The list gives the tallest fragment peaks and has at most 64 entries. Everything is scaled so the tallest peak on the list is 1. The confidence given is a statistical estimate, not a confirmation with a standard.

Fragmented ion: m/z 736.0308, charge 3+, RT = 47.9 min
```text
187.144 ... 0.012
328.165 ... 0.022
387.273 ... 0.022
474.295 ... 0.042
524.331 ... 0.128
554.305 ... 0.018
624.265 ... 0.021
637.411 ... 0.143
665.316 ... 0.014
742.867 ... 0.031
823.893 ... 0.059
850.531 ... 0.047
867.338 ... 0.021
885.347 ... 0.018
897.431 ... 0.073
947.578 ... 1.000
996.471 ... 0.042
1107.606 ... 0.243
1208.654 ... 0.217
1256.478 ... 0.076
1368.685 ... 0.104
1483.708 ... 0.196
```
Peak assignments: a2 (187.144), y3 (387.273), y8²⁺ (474.295), y4 (524.331), y9²⁺ (554.305), PTFYD internal (624.265), y5 (637.411), y13²⁺ (823.893), y7 (850.531), y14²⁺ (897.431), y8 (947.578), y16²⁺ (996.471), y9 (1107.606), y10 (1208.654), y11 (1368.685), y12 (1483.708)
Shortlist: {"LTPTFYDC(cam)TC(cam)PNVIHIVR": "99%"}
PTMs: carbamidomethylation on C8 and carbamidomethylation on C10
Molecular formula: C98H152N26O28S2
Mass error: -0.2 ppm
Share of listed intensity explained: 93%
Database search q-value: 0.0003
Precursor neutral mass: 2205.071 Da
Residues the ladder does not order: L1-T2, P3-T4, N12-V13, I16-R18

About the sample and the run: The sample was digested using trypsin. MS/MS acquired on Q Exactive.